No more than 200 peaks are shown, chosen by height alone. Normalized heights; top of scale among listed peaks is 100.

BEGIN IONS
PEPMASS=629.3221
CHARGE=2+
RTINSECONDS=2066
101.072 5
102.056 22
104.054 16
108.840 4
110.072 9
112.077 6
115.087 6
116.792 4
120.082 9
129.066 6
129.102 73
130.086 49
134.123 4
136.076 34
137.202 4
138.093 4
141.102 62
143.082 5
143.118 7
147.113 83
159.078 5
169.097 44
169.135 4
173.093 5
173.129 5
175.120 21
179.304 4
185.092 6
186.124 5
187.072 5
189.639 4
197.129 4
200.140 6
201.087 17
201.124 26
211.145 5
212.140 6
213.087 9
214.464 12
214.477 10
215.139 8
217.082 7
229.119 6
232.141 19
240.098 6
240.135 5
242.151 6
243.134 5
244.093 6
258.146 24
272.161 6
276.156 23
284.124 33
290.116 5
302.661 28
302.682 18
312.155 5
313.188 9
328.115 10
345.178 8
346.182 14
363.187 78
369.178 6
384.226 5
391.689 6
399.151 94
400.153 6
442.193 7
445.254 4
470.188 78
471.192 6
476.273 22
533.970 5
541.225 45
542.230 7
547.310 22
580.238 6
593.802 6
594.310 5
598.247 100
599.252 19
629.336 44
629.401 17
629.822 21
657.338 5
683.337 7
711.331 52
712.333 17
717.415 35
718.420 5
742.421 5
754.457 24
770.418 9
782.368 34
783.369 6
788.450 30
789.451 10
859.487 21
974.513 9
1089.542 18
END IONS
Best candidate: AADDPAGLAISEK (99%)
Modified residues: none | Formula: C53H88N14O21 | Error: +3.8 ppm | Share of listed intensity explained: 70% | Cleavages seen: 10 of 12 | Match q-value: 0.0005 | Residues whose order the peaks leave open: D3-P5
Marked peaks: 147.113 y1 | 276.156 y2 | 363.187 y3 | 476.273 y4 | 547.310 y5 | 717.415 y7 | 788.450 y8 | 593.802 y12²⁺ | 143.082 b2 | 470.188 b5 | 541.225 b6 | 598.247 b7 | 711.331 b8 | 782.368 b9 | 129.102 y1-H2O | 130.086 y1-NH3 | 258.146 y2-H2O | 345.178 y3-H2O | 240.098 b3-H2O | 580.238 b7-H2O | 115.087 a2 | 442.193 a5 | 683.337 a8 | 101.072 int. AG-CO | 129.066 int. AG | 141.102 int. PA-CO | 159.078 int. AD-CO | 169.097 int. PA | 173.129 int. IS-CO | 185.092 int. DP-CO | 187.072 int. AD | 201.124 int. IS | 213.087 int. DP | 217.082 int. SE | 242.151 int. AGL | 272.161 int. AIS | 284.124 int. DPA | 313.188 int. AGLA | 328.115 int. DDP | 399.151 int. ADDP | 102.056 imm(E) | 400.153 int. ADDP+i | 471.192 b5+i | 542.230 b6+i | 599.252 b7+i | 712.333 b8+i | 718.420 y7+i | 783.369 b9+i | 789.451 y8+i

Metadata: Sample conditions: organism: mouse gut metagenome; material: faeces. Digestion was done with trypsin. Instrument and fragmentation method: Q Exactive HF, HCD.